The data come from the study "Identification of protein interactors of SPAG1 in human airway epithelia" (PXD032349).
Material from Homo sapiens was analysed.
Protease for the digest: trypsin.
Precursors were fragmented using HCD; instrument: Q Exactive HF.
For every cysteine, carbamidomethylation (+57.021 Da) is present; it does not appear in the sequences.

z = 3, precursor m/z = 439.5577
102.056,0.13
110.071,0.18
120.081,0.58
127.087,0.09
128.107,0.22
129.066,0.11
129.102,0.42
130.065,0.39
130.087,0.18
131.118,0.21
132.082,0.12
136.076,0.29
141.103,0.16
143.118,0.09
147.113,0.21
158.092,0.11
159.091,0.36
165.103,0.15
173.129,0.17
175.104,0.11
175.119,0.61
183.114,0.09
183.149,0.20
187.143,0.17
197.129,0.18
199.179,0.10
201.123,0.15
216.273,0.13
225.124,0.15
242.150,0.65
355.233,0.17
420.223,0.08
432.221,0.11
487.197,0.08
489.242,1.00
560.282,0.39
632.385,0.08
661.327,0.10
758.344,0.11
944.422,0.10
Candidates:
#1 LQIWDTAGQER, probability 0.70
#2 LQLWDTAGQER, probability 0.30
The sequence fits with Ile and with Leu.
Peaks accounted for, assuming the first: y(1) = 175.119, y(3) = 432.221, y(4) = 489.242, y(5) = 560.282, y(6) = 661.327, b(2) = 242.150, b(3) = 355.233, y(1)-NH3 = 158.092, y(7)-H2O = 758.344, y(8)-H2O = 944.422, b(2)-NH3 = 225.124, int. AG = 129.066, imm(E) = 102.056, imm(W) = 159.091